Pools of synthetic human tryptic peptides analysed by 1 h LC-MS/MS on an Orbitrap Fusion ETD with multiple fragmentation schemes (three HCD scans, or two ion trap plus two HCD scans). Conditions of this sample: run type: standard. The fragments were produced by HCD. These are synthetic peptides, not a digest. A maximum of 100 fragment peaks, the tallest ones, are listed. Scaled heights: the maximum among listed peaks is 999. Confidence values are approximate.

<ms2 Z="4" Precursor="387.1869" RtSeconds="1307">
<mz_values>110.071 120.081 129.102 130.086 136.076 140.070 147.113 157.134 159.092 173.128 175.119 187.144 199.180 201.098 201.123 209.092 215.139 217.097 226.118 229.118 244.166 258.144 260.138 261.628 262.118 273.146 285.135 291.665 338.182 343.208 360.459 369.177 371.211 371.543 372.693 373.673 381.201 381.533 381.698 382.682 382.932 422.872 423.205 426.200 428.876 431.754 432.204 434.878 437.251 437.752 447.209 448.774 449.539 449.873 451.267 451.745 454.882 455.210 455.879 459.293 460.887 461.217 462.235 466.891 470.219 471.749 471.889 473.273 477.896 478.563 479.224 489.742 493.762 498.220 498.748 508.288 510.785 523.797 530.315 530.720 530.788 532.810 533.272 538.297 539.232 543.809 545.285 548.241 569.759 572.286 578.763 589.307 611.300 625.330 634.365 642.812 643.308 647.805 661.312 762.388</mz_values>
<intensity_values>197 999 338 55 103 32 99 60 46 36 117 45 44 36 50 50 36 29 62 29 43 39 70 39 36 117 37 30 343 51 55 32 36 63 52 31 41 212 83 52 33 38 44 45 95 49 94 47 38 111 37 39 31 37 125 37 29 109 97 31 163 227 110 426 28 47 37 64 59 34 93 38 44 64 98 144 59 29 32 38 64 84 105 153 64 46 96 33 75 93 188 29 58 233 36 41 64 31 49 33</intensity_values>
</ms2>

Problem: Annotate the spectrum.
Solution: y1+ +R (175.119); y2+ +Y (338.182); y3+ +I (451.267); y4+ +S (538.297); y5+ +S (625.330); y6+ +H (762.388); y6++ (381.698); y8++ +SF (498.748); y9++ +C[+57.0215] (578.763); y10++ +K (642.812); y10+++ (428.876); y11+++ +N (466.891); b2+ +FN (262.118); b9++ (548.241); y6-H2O++ (372.693); y8-H2O++ (489.742); y9-H2O++ (569.759); b9-H2O++ (539.232); precursor-H2O++++ (382.682); precursor-NH3++++ (382.932); int(SI-CO) (173.128); int(SI) (201.123); int(FH) (285.135); imm H (110.071); imm F (120.081); imm Y (136.076); y10++ 13C (643.308)

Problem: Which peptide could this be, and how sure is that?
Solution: FNKC[+57.0215]SFHSSIYR (0.99)